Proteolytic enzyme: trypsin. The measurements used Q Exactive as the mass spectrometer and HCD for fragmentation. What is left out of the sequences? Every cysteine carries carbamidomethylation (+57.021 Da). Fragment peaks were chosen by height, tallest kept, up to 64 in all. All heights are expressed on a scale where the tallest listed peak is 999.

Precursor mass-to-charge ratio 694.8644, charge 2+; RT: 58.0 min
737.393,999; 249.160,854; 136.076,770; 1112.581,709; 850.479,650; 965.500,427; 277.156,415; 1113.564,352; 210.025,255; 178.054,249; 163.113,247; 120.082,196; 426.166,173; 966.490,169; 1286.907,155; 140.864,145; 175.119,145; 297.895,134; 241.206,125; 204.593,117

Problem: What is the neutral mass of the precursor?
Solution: By the relation M = (m/z − 1.00728) × 2, M is 1387.714 Da.

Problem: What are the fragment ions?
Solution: 175.119 is y1 +R, 737.393 is y6, 850.479 is y7 +I, 965.500 is y8 +D, 1112.581 is y9 +F, 277.156 is b2 +LY, 249.160 is a2, 426.166 is int(YFD), 120.082 is immonium F, 136.076 is immonium Y

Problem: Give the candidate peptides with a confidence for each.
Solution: LYFDIGTLYQR
Match confidence: very strong
Other candidates: nothing close

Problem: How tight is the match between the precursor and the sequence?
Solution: Since the calculated m/z is 694.8641, the error works out to +0.5 ppm.

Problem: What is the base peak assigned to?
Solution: m/z 737.393 is labelled y6, which refers to the last 6 residues (GTLYQR), charge 1+.

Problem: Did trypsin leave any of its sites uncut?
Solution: No, none.

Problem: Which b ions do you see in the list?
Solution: b2.